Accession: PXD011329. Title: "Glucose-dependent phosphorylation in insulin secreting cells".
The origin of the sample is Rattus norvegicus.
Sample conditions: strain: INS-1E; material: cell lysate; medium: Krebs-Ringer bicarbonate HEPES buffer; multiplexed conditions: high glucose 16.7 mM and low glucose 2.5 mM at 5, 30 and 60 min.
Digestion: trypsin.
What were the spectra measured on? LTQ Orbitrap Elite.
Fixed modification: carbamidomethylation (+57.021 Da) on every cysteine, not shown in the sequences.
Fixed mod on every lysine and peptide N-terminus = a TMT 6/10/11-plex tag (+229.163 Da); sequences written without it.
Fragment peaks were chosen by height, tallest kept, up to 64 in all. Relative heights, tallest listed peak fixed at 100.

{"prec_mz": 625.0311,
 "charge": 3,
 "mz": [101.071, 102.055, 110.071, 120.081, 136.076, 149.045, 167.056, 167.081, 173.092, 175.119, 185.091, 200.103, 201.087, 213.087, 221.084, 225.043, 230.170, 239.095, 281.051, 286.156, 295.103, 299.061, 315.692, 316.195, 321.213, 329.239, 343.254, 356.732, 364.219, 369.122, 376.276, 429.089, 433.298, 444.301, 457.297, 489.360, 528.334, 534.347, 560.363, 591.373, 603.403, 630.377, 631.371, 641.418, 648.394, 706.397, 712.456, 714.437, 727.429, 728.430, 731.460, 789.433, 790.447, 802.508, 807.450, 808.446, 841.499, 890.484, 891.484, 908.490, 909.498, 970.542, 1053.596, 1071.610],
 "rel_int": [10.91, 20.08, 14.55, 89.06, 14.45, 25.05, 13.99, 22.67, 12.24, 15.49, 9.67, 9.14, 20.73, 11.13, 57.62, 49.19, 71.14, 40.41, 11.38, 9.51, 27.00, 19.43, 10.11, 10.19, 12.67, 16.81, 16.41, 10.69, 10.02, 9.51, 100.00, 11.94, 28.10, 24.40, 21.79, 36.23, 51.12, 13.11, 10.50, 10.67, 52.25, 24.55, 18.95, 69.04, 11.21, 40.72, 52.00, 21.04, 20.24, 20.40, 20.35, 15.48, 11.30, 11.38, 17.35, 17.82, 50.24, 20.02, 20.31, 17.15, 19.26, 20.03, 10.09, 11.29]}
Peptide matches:
* VQALAEETAQNLK | 0.99
Modifications: only the fixed ones
Formula: C76[13C]8H143N19[15N]2O26
Calculated mass: 1872.0722 Da
Error: -0.4 ppm
Bond coverage: 11 of 12
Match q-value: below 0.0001
Source protein: Exocyst complex component 8 (Exoc8, O54924)
Observed mass: 1872.071 Da
Stretches of unproven order: T8-A9
Marked peaks: 101.071 = imm(Q), 102.055 = imm(E), 230.170 = intact tag, 329.239 = b1, 376.276 = y1, 457.297 = b2, 489.360 = y2, 528.334 = b3, 603.403 = y3, 641.418 = b4, 712.456 = b5, 714.437 = y4-NH3, 731.460 = y4, 841.499 = b6, 970.542 = b7